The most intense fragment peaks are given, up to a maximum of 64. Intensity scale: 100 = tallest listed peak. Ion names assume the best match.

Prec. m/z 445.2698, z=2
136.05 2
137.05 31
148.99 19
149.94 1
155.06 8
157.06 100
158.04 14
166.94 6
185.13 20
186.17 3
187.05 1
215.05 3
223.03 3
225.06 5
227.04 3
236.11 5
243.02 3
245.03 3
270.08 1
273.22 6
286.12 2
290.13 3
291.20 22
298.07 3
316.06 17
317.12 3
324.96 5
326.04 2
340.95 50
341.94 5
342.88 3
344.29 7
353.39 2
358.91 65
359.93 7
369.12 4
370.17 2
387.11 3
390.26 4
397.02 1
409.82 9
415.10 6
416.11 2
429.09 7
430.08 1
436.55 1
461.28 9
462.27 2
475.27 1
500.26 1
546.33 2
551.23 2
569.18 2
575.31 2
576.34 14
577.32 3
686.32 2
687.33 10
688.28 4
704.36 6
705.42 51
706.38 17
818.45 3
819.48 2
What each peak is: 155.06 y1 +K(+8.01) | 291.20 y2 +K(+8.01) | 390.26 y3 +V | 461.28 y4 +A | 576.34 y5 +D | 705.42 y6 +E | 818.45 y7 +I | 409.82 y7++ | 185.13 b2 +AI | 429.09 b4 +ED | 137.05 y1-H2O | 273.22 y2-H2O | 687.33 y6-H2O | 157.06 a2 | 430.08 b4 isotope | 462.27 y4 isotope | 577.32 y5 isotope | 706.38 y6 isotope | 819.48 y7 isotope
Top candidate: AIEDAVK(+8.01)K(+8.01) [near certain, 99%]
Modified residues: a heavy SILAC label on K7 and a heavy SILAC label on K8; Molecular formula: C26[13C]12H68N6[15N]4O13; Monoisotopic mass: 888.5251 Da; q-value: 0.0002; Source protein: 3-isopropylmalate dehydrogenase (LEU2, P04173); Organism: Saccharomyces cerevisiae; Neutral mass: 888.525 Da

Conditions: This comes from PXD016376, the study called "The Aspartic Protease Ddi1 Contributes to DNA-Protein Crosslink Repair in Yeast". The biological material was derived from Saccharomyces cerevisiae. The study asks whether the conserved aspartic protease Ddi1 helps repair DNA-protein crosslinks in budding yeast. Chromatin from yeast lacking WSS1 and DDI1, complemented with either wild-type DDI1 or the protease-dead ddi1-D220A and treated with hydroxyurea, was compared by SILAC proteomics. Experimental condition: material: chromatin fraction. Digest: trypsin. The instrument was Orbitrap Fusion, and the fragmentation method was HCD. Fragments were measured at unit resolution, so match them within 0.5 m/z.